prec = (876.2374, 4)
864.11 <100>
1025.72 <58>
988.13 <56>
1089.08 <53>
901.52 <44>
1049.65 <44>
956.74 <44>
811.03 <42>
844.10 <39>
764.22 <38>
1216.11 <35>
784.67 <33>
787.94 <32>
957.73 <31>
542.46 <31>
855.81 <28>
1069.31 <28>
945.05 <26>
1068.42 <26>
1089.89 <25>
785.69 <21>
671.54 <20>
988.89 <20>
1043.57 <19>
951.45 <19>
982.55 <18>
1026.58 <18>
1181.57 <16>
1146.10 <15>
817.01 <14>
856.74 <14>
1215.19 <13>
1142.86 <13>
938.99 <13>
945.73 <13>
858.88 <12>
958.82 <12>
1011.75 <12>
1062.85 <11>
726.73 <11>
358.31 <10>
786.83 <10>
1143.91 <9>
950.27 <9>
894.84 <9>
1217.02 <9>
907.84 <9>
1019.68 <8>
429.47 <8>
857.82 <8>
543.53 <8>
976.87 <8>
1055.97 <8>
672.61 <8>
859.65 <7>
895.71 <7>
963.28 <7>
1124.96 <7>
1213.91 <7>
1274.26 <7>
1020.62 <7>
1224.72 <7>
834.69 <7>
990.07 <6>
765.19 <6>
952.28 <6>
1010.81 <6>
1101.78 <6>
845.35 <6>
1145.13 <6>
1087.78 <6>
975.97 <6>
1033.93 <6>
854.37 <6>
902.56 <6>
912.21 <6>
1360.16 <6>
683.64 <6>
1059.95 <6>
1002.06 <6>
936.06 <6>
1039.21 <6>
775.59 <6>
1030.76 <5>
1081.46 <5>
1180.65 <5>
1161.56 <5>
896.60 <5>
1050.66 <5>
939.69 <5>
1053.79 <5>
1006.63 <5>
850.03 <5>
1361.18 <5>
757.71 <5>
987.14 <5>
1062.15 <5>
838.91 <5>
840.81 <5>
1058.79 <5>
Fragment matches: 358.31 is y4, 429.47 is y5, 542.46 is y6, 543.53 is y6 M+1, 671.54 is y7, 672.61 is y7 M+1, 764.22 is b20(3+), 784.67 is y8, 785.69 is y8 M+1, 855.81 is y9, 856.74 is y9 M+1, 894.84 is b16(2+), 939.69 is y10-NH3, 951.45 is y19(2+) or b17(2+), 956.74 is y10, 957.73 is y10 M+1, 1025.72 is b28(3+), 1053.79 is b9-NH3, 1068.42 is b30(3+), 1089.08 is b19(2+), 1142.86 is y12, 1143.91 is y12 M+1, 1213.91 is y13
Rank 1: LLDPIKDKFPAISYADLFQLASVTAIELAGGPK, confident, 98%
Chemical formula: C164H261N37O47 | Calculated monoisotopic mass: 3500.9171 Da | Matched intensity: 33% | Stretches of unproven order: L1-D16, L17-Q19, S22-V23, G31-K33

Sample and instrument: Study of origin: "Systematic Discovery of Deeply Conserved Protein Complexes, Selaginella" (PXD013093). Sample organism: Selaginella moellendorffii. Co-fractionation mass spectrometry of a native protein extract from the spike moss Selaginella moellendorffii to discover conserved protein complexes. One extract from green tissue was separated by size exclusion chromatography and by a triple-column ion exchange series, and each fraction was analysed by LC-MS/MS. Enzymatic digestion was performed using trypsin. Instrument for these spectra: Orbitrap Fusion Lumos. Expect fragment mass errors of up to 0.5 m/z.